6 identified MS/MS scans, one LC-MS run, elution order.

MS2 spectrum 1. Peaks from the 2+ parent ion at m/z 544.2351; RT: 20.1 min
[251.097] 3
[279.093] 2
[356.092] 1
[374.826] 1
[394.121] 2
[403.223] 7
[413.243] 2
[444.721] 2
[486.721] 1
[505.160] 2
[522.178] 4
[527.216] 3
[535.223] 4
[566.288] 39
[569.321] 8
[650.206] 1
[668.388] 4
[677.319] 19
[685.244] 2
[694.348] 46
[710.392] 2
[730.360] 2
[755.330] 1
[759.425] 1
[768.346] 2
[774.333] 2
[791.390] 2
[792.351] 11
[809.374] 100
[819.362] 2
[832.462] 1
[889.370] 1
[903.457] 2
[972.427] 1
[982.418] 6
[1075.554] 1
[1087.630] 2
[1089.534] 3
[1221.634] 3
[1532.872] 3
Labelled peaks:
m/z 403.223: y3
m/z 566.288: y4
m/z 694.348: y5
m/z 809.374: y6
m/z 972.427: y7
m/z 486.721: y7(2+)
m/z 279.093: b2
m/z 394.121: b3
m/z 522.178: b4
m/z 685.244: b5
m/z 677.319: y5-NH3
m/z 792.351: y6-NH3
m/z 505.160: b4-NH3
m/z 251.097: a2
m/z 535.223: precursor-H2O(2+)
First choice: DYDQYIDR
Estimated confidence: high, 99%
Modifications: none | Formula: C47H66N12O18 | Theoretical neutral mass: 1086.4618 Da | Mass error: -5.7 ppm | Intensity explained: 81% | Precursor neutral mass: 1086.456 Da

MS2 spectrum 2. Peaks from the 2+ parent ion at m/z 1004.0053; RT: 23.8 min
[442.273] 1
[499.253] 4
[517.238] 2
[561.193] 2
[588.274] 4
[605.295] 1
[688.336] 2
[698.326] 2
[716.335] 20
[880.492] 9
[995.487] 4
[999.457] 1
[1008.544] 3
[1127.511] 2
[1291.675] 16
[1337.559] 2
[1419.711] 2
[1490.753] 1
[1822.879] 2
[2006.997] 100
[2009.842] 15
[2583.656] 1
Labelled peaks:
m/z 442.273: y4
m/z 880.492: y9
m/z 1008.544: y10
m/z 1291.675: y13
m/z 1419.711: y14
m/z 1490.753: y15
m/z 1822.879: y18
m/z 517.238: b5
m/z 588.274: b6
m/z 716.335: b7
m/z 999.457: b10
m/z 1127.511: b11
m/z 698.326: b7-H2O
m/z 688.336: a7
m/z 995.487: precursor-NH3(2+)
m/z 2006.997: precursor
First choice: AIC(+57.02)TAAQPGEQPGNLGPGLR
Estimated confidence: fairly high, 90%
Modifications: carbamidomethylation on C3 | Formula: C84H139N27O28S | Theoretical neutral mass: 2006.0004 Da | Mass error: -2.1 ppm | Intensity explained: 87% | Precursor neutral mass: 2005.996 Da

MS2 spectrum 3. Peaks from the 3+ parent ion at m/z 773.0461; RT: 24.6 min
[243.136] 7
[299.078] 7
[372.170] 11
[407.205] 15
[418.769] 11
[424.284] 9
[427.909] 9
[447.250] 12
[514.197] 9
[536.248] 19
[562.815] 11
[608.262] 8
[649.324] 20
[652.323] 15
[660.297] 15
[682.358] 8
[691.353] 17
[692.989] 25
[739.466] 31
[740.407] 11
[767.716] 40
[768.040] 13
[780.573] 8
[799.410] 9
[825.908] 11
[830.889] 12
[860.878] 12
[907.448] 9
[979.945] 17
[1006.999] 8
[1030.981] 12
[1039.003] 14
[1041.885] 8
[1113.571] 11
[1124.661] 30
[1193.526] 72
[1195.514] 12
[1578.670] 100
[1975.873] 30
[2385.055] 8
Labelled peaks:
m/z 407.205: y3
m/z 536.248: y4
m/z 649.324: y5
m/z 1193.526: y10
m/z 1578.670: y14
m/z 739.466: b7
m/z 418.769: b8(2+)
m/z 562.815: b11(2+)
m/z 691.353: b13(2+)
m/z 799.410: b15(2+)
m/z 682.358: b13-H2O(2+)
m/z 825.908: b16-H2O(2+)
First choice: LKPVTTVPSNSPC(+57.02)SEAIETMR
Estimated confidence: fairly high, 90%
Modifications: carbamidomethylation on C13 | Formula: C97H165N27O34S2 | Theoretical neutral mass: 2316.1454 Da | Mass error: -12.5 ppm | Intensity explained: 46% | Precursor neutral mass: 2316.116 Da

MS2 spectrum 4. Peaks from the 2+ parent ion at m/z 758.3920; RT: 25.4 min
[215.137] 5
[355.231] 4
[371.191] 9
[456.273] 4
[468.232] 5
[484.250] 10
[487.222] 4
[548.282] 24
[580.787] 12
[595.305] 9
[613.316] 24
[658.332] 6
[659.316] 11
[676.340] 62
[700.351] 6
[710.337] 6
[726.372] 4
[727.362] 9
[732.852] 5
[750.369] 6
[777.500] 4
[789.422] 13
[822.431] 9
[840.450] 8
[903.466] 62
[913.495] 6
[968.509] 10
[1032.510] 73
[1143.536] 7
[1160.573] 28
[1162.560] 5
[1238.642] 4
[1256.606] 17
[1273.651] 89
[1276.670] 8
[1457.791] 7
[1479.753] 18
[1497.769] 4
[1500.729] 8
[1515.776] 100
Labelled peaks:
m/z 548.282: y5
m/z 676.340: y6
m/z 789.422: y7
m/z 903.466: y8
m/z 1032.510: y9
m/z 1160.573: y10
m/z 580.787: y10(2+)
m/z 1273.651: y11
m/z 613.316: b5
m/z 727.362: b6
m/z 840.450: b7
m/z 968.509: b8
m/z 659.316: y6-NH3
m/z 1143.536: y10-NH3
m/z 1256.606: y11-NH3
m/z 595.305: b5-H2O
m/z 710.337: b6-NH3
m/z 822.431: b7-H2O
m/z 215.137: a2
m/z 1515.776: precursor
m/z 355.231: internal ILQ
m/z 371.191: internal LQE
First choice: EILQENIQC(+57.02)GIAK
Estimated confidence: high, 99%
Modifications: carbamidomethylation on C9 | Formula: C64H110N18O22S | Theoretical neutral mass: 1514.7763 Da | Mass error: -4.5 ppm | Intensity explained: 84% | Precursor neutral mass: 1514.769 Da

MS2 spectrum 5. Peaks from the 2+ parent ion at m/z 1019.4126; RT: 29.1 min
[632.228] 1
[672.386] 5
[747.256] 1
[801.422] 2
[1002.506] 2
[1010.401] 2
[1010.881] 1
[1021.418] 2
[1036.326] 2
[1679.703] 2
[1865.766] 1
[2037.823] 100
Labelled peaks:
m/z 672.386: y6
m/z 801.422: y7
m/z 1002.506: y10
m/z 1679.703: y15
m/z 1865.766: y17
m/z 632.228: b6
m/z 747.256: b7
m/z 1036.326: b9
m/z 1010.401: precursor-H2O(2+)
m/z 1010.881: precursor-NH3(2+)
m/z 2037.823: precursor
First choice: DGGEWSDC(+57.02)EGGSEPSDLIK
Estimated confidence: fairly high, 90%
Modifications: carbamidomethylation on C8 | Formula: C83H124N22O36S | Theoretical neutral mass: 2036.8269 Da | Mass error: -8.0 ppm | Intensity explained: 98% | Precursor neutral mass: 2036.811 Da

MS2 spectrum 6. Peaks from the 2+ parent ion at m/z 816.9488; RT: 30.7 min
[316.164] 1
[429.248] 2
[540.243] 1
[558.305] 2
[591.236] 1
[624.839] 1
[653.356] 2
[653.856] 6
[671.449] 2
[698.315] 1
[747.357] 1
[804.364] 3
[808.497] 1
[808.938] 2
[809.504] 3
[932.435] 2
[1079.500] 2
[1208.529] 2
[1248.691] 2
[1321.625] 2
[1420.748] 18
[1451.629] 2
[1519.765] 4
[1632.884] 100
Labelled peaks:
m/z 671.449: y6
m/z 808.497: y7
m/z 1248.691: y11
m/z 624.839: y11(2+)
m/z 653.356: y12(2+)
m/z 1420.748: y13
m/z 1632.884: precursor
First choice: IVDGPDEVHLLQLGK
Estimated confidence: fairly high, 90%
Modifications: none | Formula: C73H121N19O23 | Theoretical neutral mass: 1631.8883 Da | Mass error: -3.2 ppm | Intensity explained: 77% | Precursor neutral mass: 1631.883 Da

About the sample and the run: The sample was prepared from Periconia digitata. Experimental condition: strain: Y3 (CNCM I-4278); material: mycelium. Enzyme: trypsin. Instrument for these spectra: timsTOF Pro.